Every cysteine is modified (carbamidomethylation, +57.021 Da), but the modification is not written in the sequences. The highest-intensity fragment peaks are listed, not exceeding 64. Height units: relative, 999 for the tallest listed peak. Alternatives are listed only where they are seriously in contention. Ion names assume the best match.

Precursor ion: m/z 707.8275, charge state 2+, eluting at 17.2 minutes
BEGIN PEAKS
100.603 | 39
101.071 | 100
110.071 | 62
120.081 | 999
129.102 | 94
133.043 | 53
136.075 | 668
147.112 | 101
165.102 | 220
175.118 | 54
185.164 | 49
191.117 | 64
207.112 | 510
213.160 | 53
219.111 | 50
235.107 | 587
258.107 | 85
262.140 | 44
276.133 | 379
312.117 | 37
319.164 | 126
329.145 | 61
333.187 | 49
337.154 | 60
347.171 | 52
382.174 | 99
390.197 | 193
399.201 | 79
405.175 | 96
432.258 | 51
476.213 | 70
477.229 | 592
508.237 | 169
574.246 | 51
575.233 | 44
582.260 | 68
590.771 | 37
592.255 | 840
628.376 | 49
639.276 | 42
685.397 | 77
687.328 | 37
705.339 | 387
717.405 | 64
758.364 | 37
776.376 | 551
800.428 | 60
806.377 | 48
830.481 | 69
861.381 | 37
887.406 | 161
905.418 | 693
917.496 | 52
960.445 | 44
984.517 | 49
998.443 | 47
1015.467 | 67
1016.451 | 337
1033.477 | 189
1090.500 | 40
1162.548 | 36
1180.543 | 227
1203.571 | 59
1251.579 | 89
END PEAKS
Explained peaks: 147.112: y1 +K, 262.140: y2 +D, 319.164: y3 +G, 390.197: y4 +A, 477.229: y5 +S, 592.255: y6 +N[+0.9840], 705.339: y7 +L, 776.376: y8 +A, 905.418: y9 +E, 1033.477: y10 +Q, 1180.543: y11 +F, 590.771: y11++, 1251.579: y12 +A, 235.107: b2 +YA, 382.174: b3 +F, 639.276: b5 +QE, 129.102: y1-H2O, 574.246: y6-H2O, 575.233: y6-NH3, 687.328: y7-H2O, 758.364: y8-H2O, 887.406: y9-H2O, 1015.467: y10-H2O, 1016.451: y10-NH3, 508.237: y10-H2O++, 582.260: y11-NH3++, 806.377: b7-NH3, 207.112: a2, 191.117: internal AF-CO, 219.111: internal AF, 258.107: internal QE, 276.133: internal FQ, 329.145: internal QEA, 347.171: internal AFQ, 405.175: internal FQE, 476.213: internal AFQE, 101.071: imm. Q, 120.081: imm. F, 136.075: imm. Y
Proposed peptide: YAFQEALN[+0.9840]SAGDK [0.99]
Formula: C62H91N15O23
Error: -0.5 ppm
Bond coverage: 12 of 12
Measured neutral mass: 1413.640 Da

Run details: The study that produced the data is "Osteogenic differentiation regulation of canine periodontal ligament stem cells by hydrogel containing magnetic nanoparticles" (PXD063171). In terms of species, the sample is from Canis lupus lupus. Sample conditions: material: periodontal ligament stem cells. Cleavage enzyme: trypsin. These spectra were measured on Q Exactive.